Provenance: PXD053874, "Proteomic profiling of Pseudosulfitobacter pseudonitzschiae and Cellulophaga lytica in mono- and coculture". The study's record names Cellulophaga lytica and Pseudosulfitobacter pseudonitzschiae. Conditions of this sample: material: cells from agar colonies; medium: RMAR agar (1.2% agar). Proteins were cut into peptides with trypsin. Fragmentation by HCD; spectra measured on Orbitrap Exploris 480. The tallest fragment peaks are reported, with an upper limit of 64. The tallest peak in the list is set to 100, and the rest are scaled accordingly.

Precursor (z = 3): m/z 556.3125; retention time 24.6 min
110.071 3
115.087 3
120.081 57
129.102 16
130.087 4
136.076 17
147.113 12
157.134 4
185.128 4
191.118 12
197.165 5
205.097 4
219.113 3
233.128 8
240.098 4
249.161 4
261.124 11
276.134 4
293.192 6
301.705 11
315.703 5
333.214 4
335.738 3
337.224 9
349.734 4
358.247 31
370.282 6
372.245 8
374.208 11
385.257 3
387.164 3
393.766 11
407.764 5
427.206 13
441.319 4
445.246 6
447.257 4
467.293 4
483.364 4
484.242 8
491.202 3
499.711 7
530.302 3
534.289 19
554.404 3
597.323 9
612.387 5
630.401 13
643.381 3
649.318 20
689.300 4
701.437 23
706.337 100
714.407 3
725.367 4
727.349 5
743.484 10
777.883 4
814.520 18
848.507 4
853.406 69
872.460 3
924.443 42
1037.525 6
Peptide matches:
* KKLPYLAFGDSNSVK: confident, 99%
Modified residues: none
Calculated mass: 1665.9090 Da
Mass error: +4.0 ppm
Explained intensity: 72%
Cleavages seen: 11 of 14
Protein's organism: Cellulophaga lytica
Observed mass: 1665.916 Da
Labelled peaks:
  706.337 y7+
  853.406 y8+
  120.081 immonium F
  924.443 y9+
  649.318 y6+
  534.289 y5+
  814.520 b7+
  136.076 immonium Y
  129.102 b2++
  630.401 b5+
  427.206 y8++
  191.118 internal-AF-CO
  147.113 y1+
  261.124 internal-PY
  374.208 internal-LPY
  743.484 b6+
  233.128 internal-PY-CO
  372.245 b6++
  370.282 b3+
  1037.525 y10+
  445.246 internal-PYLA
  612.387 b5-H2O+
  407.764 b7++
  315.703 b5++
  130.087 y1-NH3+
  333.214 y3+
  276.134 internal-AFG
  205.097 internal-FG
  447.257 y4+
  157.134 internal-LA-CO
  185.128 internal-LA
  219.113 internal-AF